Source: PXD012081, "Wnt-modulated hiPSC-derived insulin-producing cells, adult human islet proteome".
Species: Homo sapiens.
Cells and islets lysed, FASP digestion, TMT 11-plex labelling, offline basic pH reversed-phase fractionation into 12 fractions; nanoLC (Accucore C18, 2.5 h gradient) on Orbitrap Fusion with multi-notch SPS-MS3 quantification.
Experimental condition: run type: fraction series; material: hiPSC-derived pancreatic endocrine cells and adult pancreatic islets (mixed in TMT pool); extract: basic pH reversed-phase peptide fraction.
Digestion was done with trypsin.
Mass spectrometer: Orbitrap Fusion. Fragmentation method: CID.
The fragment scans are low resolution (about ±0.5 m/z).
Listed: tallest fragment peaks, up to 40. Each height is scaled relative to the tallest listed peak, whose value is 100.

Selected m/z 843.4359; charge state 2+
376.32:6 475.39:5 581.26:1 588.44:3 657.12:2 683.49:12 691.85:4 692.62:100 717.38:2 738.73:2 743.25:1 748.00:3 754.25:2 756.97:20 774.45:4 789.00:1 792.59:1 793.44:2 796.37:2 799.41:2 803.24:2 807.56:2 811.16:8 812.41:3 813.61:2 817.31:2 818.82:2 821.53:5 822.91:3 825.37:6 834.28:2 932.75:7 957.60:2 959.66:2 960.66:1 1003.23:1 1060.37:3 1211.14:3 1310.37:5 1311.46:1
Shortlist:
  [+42.0106]-MEPPEGAGTGEIVK[+229.1629] (confidence 99%)
Elemental formula: C70[13C]4H121N16[15N]O25S; Calculated monoisotopic mass: 1684.8545 Da; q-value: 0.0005; Protein match: Dysbindin domain-containing protein 1 (DBNDD1, Q9H9R9); Measured neutral mass: 1684.857 Da
Peak annotations: y1 at 376.32 | y2 at 475.39 | y3 at 588.44 | y12-H2O++ or b6 at 683.49 | y12++ at 692.62 | y13-H2O++ at 748.00 | b7 at 754.25 | y13++ at 756.97 | y5 at 774.45 | b8 at 811.16 | b13 at 1310.37 | b13 isotope at 1311.46